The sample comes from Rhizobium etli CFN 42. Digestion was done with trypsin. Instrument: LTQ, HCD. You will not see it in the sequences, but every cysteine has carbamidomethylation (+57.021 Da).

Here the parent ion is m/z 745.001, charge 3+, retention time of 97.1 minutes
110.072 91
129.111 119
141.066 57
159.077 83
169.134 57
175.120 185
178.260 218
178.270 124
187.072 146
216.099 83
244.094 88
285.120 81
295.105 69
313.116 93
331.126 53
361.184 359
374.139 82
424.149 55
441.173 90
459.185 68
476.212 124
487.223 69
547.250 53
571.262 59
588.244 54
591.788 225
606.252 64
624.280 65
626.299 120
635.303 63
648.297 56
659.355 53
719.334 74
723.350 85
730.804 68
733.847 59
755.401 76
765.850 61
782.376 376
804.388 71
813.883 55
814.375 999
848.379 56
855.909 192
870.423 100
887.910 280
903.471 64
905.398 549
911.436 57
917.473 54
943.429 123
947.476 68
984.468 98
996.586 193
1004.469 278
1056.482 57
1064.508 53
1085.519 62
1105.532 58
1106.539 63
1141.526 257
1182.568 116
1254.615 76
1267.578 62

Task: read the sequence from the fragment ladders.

Given a precursor m/z of 745.001 and a charge of 3+, the neutral mass equals 2231.981 Da.

Here is the y series, read from the C-terminus and starting from water plus a proton (19.018):
y1 175.120: +156.102 = R
y? 361.184: +186.064 = a gap that fits W, or A + D, or E + G (order open)
y? 476.212: +115.028 = possibly D
y? 547.250: +71.038 = A
y? 648.297: +101.047 = T
y? 719.334: +71.037 = A
y? 848.379: +129.045 = E
y? 905.398: +57.019 = G
y? 1004.469: +99.071 = V
y? 1141.526: +137.057 = H
y? 1254.615: +113.089 = L/I
From the final y ion to the full peptide (MH+): 978.37 = residues not identified by this step

b ladder, read from the N-terminal end, beginning with a proton (1.007):
b? 187.072: +186.065 = a gap that fits W, or A + D, or E + G (order open)
b? 244.094: +57.022 = G
b? 331.126: +87.032 = S
b? 459.185: +128.059 = Q
b? 606.252: +147.067 = F

Across the two ladders, b 606.252 to the complement of y 1254.615: 373.13 = residues not identified by this step

These steps get as far as {186.065}GSQF{373.13}LHVGEATA{115.028}{186.064}R, leaving the gaps open. L is written for L/I.

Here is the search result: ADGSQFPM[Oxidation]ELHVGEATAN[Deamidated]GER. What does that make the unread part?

The gap of 186.065 is AD, calculated 186.064.
The gap of 373.13 is PM[Oxidation]E, calculated 373.131.
The gap of 115.028 is N[Deamidated], calculated 115.027.
The gap of 186.064 is GE, calculated 186.064.
Whole peptide: calculated 2231.975 Da, measured 2231.981.

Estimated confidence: confident, 99%
Peak assignments:
175.120 → y1
361.184 → y3
476.212 → y4
547.250 → y5
648.297 → y6
719.334 → y7
848.379 → y8
905.398 → y9
1004.469 → y10
1141.526 → y11
571.262 → y11²⁺
1254.615 → y12
765.850 → y14²⁺
814.375 → y15²⁺
887.910 → y16²⁺
187.072 → b2
244.094 → b3
331.126 → b4
459.185 → b5
606.252 → b6
733.847 → y14-CH4SO²⁺
782.376 → y15-CH4SO²⁺
855.909 → y16-CH4SO²⁺
943.429 → y17-NH3²⁺
313.116 → b4-H2O
441.173 → b5-H2O
588.244 → b6-H2O
159.077 → a2
216.099 → a3
374.139 → internal PM[Oxidation]E
487.223 → internal PM[Oxidation]EL
624.280 → internal PM[Oxidation]ELH
723.350 → internal PM[Oxidation]ELHV
110.072 → immonium H